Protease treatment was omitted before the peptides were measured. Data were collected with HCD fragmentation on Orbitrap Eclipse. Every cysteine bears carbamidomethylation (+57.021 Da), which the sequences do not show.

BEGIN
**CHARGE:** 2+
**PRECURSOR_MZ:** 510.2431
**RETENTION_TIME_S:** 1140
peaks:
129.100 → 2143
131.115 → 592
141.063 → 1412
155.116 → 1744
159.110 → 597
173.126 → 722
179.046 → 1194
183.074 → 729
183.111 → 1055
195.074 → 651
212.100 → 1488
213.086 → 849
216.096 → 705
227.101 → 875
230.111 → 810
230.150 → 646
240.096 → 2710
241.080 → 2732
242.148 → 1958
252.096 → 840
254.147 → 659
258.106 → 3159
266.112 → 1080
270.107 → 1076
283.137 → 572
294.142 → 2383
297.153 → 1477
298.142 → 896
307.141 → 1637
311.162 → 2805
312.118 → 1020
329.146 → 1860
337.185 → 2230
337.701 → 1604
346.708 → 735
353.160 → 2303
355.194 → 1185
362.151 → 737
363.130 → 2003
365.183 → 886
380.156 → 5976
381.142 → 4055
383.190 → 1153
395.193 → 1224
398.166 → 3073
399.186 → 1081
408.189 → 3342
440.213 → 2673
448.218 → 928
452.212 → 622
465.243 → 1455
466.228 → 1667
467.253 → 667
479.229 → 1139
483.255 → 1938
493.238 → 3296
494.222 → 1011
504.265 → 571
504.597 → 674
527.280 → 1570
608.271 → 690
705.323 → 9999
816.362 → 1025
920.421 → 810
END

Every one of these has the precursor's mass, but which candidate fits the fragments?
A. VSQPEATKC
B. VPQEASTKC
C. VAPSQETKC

A

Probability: 99%
Fragment ions: 179.05 y1, 307.14 y2, 408.19 y3, 479.23 y4, 608.27 y5, 705.32 y6, 353.16 y6^2, 920.42 y8, 816.36 y7-NH3, 297.15 b3-H2O, 298.14 b3-NH3, 395.19 b4-NH3, 159.11 a2, 399.19 int(PEAT), 527.28 int(PEATK)